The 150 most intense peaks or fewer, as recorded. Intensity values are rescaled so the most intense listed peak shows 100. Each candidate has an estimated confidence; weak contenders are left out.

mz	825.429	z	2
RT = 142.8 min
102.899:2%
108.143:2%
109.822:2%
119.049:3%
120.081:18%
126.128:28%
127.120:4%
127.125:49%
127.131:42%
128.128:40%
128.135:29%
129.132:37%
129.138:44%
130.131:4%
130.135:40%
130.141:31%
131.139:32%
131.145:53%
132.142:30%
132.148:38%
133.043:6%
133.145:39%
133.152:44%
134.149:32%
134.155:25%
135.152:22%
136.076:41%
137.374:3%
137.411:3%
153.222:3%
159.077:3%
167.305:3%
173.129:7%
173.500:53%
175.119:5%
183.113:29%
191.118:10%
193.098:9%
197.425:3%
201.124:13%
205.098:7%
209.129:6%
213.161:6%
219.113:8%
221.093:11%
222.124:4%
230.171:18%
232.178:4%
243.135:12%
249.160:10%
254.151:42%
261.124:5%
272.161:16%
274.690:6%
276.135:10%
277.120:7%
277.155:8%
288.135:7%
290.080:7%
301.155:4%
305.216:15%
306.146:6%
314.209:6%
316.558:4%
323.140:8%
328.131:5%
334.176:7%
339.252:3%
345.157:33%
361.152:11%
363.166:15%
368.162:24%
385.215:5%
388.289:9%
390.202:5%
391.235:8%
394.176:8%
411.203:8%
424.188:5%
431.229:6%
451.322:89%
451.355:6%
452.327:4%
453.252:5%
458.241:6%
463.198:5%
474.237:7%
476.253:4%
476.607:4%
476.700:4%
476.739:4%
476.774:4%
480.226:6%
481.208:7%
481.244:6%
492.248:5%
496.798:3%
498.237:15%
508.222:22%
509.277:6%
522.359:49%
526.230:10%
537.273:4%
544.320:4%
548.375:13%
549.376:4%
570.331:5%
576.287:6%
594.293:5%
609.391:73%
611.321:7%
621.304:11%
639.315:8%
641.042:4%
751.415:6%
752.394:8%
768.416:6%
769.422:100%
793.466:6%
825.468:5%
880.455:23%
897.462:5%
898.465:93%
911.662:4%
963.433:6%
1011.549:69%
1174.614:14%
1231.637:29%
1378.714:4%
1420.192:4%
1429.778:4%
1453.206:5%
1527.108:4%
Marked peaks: {"120.081": "Imm-F", "126.128": "reporter ion", "127.120": "reporter ion", "127.125": "reporter ion", "127.131": "reporter ion", "128.128": "reporter ion", "128.135": "reporter ion", "129.132": "reporter ion", "129.138": "reporter ion", "130.131": "reporter ion", "130.135": "reporter ion", "130.141": "reporter ion", "131.139": "reporter ion", "131.145": "reporter ion", "132.142": "reporter ion", "132.148": "reporter ion", "133.043": "Imm-C(cam)", "133.145": "reporter ion", "133.152": "reporter ion", "134.149": "reporter ion", "134.155": "reporter ion", "135.152": "reporter ion", "136.076": "Imm-Y", "159.077": "internal SA", "173.129": "a2", "183.113": "b2-18", "191.118": "internal AF-28", "193.098": "internal GY-28", "201.124": "b2", "205.098": "internal FG", "219.113": "internal AF", "221.093": "internal GY", "243.135": "internal LE", "249.160": "internal YL-28", "254.151": "b3-18", "272.161": "b3", "276.135": "internal AFG", "277.155": "internal YL", "288.135": "internal SAF-18", "290.080": "internal EC(+57.02)", "305.216": "whole tag", "306.146": "internal SAF", "334.176": "internal GYL", "363.166": "internal SAFG", "368.162": "internal FGY", "451.322": "y1", "452.327": "y1 iso1", "458.241": "b5-18", "476.253": "b5", "481.244": "internal FGYL", "522.359": "y2", "609.391": "y3", "611.321": "a6", "621.304": "b6-18", "639.315": "b6", "751.415": "y4-18", "752.394": "b7", "769.422": "y4", "880.455": "y5-18", "898.465": "y5", "1011.549": "y6", "1174.614": "y7", "1231.637": "y8", "1378.714": "y9"}
Ranked matches: {"ISAFGYLEC(+57.02)SAK(+304.21)": "99%"}
Modifications: carbamidomethylation on C9 and a TMTpro tag on K12
Formula: C68[13C]7H117N15[15N]2O22S
Matched intensity: 77%
Bonds covered: 10 of 11
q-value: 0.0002
Protein match: Rho-related GTP-binding protein RhoC (Rhoc, Q62159)
Residues: 151-162
Protein's organism: Mus musculus
Observed mass: 1648.843 Da
Residues whose order the peaks leave open: I1-S2

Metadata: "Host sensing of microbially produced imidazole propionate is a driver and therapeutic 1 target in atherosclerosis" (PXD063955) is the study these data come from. Organism(s): Mus musculus. For digestion, trypsin was used. Instrument and fragmentation method: Orbitrap Fusion, HCD.